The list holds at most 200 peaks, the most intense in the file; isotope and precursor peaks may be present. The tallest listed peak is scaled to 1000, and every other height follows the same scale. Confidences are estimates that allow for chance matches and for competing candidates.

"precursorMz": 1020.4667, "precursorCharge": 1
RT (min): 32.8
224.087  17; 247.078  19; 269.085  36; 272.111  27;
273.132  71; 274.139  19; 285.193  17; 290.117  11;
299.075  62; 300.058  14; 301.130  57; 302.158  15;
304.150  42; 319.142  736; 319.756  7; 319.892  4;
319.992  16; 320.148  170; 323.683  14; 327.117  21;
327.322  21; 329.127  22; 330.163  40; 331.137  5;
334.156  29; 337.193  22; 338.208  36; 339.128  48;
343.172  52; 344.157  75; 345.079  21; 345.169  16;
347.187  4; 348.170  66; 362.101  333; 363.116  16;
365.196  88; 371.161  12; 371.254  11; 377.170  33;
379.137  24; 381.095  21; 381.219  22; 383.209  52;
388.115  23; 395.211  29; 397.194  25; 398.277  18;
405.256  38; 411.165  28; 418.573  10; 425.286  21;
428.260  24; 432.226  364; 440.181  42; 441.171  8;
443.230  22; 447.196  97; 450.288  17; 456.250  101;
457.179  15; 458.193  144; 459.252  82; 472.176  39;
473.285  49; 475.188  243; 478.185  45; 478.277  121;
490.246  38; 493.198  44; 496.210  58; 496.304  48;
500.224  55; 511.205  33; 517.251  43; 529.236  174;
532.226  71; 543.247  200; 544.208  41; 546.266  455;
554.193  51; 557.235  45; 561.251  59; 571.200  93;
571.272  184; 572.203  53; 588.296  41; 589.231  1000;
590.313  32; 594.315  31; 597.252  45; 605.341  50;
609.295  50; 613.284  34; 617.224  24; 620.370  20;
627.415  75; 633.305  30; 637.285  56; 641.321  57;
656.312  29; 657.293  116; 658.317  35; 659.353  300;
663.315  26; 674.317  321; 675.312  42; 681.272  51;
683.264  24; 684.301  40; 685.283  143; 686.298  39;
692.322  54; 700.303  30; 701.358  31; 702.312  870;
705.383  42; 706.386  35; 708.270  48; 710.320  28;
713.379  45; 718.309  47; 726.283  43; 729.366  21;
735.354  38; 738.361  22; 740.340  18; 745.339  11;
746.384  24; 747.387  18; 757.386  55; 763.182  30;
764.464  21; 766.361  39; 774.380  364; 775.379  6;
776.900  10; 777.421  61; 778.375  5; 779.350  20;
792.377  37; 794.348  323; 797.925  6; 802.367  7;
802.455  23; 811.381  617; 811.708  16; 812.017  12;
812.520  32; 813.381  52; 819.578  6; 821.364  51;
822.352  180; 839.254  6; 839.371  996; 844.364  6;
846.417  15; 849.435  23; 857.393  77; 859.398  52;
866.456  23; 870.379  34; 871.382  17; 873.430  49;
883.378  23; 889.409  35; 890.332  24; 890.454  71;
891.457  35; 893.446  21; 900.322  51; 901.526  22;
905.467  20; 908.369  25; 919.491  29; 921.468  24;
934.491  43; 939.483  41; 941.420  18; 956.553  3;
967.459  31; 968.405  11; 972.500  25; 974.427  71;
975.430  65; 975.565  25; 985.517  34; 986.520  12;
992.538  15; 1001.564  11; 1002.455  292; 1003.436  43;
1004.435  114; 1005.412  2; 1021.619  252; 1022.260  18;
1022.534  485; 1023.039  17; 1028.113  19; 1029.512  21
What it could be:
* MDDLNLHY (0.99)
Calculated mass: 1019.4382 Da | Cleavages seen: 7 of 7 | From protein: SPRY domain-containing protein 3 (SPRYD3, Q8NCJ5) | Measured neutral mass: 1019.459 Da | Residues the ladder does not order: none
Ion assignments: 247.08 b2 | 301.13 y2-18 | 319.14 y2 | 362.10 b3 | 365.20 int(NLH) | 432.23 y3 | 447.20 a4 | 456.25 int(DLNL) | 457.18 b4-18 | 458.19 int(DDLN) | 475.19 b4 | 478.28 int(LNLH) | 529.24 y4-17 | 546.27 y4 | 589.23 b5 | 659.35 y5 | 674.32 a6 | 675.31 a6 isotope | 684.30 b6-18 | 685.28 b6-17 | 686.30 b6-17 isotope | 702.31 b6 | 774.38 y6 | 775.38 y6 isotope | 811.38 a7 | 821.36 b7-18 | 822.35 b7-17 | 839.37 b7 | 889.41 y7

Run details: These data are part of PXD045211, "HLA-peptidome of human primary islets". The material is from Homo sapiens. Recorded for this sample: material: pancreatic islets; clinical group: non-diabetic donor; treatment: none (untreated); extract: HLA class I-bound peptides (W6/32 immunoprecipitation). Take into account that no protease digestion was applied to these peptides. The data come from timsTOF SCP.